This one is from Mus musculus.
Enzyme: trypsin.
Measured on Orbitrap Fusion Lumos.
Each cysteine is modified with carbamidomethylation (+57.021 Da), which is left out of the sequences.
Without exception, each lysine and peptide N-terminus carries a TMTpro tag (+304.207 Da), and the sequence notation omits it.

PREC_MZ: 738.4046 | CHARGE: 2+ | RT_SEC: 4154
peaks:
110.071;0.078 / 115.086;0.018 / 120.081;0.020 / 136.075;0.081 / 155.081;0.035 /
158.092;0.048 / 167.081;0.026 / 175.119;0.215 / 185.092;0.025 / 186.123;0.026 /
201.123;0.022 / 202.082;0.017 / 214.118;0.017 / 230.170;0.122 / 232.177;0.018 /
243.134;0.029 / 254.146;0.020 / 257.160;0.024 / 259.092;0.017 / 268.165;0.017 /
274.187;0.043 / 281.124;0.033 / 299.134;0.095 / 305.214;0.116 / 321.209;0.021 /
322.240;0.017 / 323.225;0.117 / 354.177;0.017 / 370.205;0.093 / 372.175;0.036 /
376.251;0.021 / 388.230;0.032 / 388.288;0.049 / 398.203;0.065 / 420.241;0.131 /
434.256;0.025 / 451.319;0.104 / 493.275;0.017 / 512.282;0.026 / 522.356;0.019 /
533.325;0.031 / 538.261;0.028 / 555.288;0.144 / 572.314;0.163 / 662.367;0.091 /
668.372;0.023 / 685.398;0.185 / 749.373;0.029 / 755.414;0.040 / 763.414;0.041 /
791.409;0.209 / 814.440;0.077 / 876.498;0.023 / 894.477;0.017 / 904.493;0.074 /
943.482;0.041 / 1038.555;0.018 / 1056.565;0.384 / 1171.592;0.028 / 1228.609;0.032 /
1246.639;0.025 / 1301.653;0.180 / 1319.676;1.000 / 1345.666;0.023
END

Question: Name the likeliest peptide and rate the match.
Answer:
  DLEEIPSNVR (prob. 99%)

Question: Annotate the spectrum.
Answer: y9 1056.565, y1 175.119, b4 791.409, y6 685.398, y5 572.314, y5-NH3 555.288, b1 420.241, cleaved tag 305.214, int(PSN) 299.134, b3 662.367, y7 814.440, b5 904.493, int(PSNV) 398.203, y1-NH3 158.092, y2 274.187, y8 943.482, a4 763.414, int(LEE) 372.175, int(PSN-H2O) 281.124, y3 388.230, b2 533.325, y2-NH3 257.160, y6-NH3 668.372, a5 876.498, y9-H2O 1038.555

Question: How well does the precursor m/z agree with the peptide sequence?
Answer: The m/z should be 738.4049 in theory, so the error is -0.4 ppm.

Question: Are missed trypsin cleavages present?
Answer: There are none.